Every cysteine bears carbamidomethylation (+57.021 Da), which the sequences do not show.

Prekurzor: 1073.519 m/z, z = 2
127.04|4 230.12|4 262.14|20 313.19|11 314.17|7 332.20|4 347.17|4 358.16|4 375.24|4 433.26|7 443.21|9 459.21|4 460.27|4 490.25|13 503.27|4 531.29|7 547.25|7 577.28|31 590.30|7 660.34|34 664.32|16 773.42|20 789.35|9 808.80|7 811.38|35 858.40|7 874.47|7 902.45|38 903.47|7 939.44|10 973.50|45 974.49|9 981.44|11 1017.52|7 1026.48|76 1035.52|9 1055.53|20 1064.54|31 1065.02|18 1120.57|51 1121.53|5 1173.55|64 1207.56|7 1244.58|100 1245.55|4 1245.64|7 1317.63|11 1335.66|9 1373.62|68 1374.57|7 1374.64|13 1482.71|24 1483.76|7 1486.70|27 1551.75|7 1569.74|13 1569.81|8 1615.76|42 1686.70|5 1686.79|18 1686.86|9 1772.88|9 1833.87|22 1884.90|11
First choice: LAQFAELEAFSQFSSDLDK
How sure: 0.99
Molecular formula: C97H144N22O33
Share of listed intensity explained: 78%
Bond coverage: 15 of 18
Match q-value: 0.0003
From protein: ATP synthase subunit alpha, chloroplastic (atpA, P56757)
Residues: 387-405
Protein's organism: Arabidopsis thaliana
Neutral mass: 2145.023 Da
Peak assignments: 262.14 y2, 490.25 y4, 577.28 y5, 664.32 y6, 811.38 y7, 939.44 y8, 1026.48 y9, 1173.55 y10, 1244.58 y11, 1373.62 y12, 1486.70 y13, 1615.76 y14, 1686.79 y15, 1833.87 y16, 981.44 y17^2, 313.19 b3, 531.29 b5, 660.34 b6, 773.42 b7, 902.45 b8, 973.50 b9, 1120.57 b10, 1335.66 b12, 1482.71 b13, 1569.74 b14, 1884.90 b17, 1317.63 b12-H2O, 1551.75 b14-H2O, 874.47 a8, 1065.02 prec-NH3^2, 314.17 internal AEL, 443.21 internal AELE

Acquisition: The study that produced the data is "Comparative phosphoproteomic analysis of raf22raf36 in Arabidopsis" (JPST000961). Organism(s): Arabidopsis thaliana. The enzyme used for digestion was trypsin. Spectra were acquired on TripleTOF 5600.